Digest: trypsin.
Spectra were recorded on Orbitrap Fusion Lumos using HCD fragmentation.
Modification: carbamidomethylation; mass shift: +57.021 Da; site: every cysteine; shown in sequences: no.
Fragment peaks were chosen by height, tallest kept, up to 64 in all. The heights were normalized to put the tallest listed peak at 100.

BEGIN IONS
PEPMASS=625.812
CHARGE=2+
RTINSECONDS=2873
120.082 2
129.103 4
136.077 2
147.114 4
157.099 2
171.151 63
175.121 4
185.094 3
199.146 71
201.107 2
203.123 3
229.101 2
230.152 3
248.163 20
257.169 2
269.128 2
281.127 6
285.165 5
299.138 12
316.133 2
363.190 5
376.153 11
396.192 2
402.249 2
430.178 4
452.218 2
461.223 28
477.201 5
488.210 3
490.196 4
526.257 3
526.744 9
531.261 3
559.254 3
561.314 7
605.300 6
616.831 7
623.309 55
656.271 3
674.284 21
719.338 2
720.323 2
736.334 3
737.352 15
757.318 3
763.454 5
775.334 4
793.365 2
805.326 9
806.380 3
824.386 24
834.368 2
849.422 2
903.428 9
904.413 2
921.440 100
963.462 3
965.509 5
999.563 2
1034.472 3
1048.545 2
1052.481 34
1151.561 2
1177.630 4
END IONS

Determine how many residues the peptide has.
11 residues long.

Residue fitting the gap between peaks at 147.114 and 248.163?
That is a gap of 101.049, so it matches threonine (T) (residue mass 101.048).

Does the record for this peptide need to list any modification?
None to report.

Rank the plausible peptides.
  VVMPSNPYDTK (99%)

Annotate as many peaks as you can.
147.11 [y1], 248.16 [y2], 363.19 [y3], 526.26 [y4], 623.31 [y5], 737.35 [y6], 824.39 [y7], 921.44 [y8], 461.22 [y8(2+)], 1052.48 [y9], 526.74 [y9(2+)], 1151.56 [y10], 199.15 [b2], 129.10 [y1-H2O], 230.15 [y2-H2O], 605.30 [y5-H2O], 719.34 [y6-H2O], 720.32 [y6-NH3], 806.38 [y7-H2O], 903.43 [y8-H2O], 904.41 [y8-NH3], 452.22 [y8-H2O(2+)], 1034.47 [y9-H2O], 171.15 [a2], 157.10 [int. PS-CO], 185.09 [int. PS], 201.11 [int. MP-CO], 229.10 [int. MP], 281.13 [int. PSN-H2O], 299.14 [int. PSN], 316.13 [int. MPS], 376.15 [int. PYD], 396.19 [int. PSNP], 430.18 [int. MPSN], 477.20 [int. PYDT], 490.20 [int. NPYD], 559.25 [int. PSNPY], 674.28 [int. PSNPYD], 136.08 [immonium Y]

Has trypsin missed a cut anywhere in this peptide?
None present.

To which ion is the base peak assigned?
The signal at m/z 921.440 is annotated y8: the last 8 residues (PSNPYDTK), charge 1+.

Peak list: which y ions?
y1, y2, y3, y4, y5, y6, y7, y8, y9 and y10.

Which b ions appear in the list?
b2.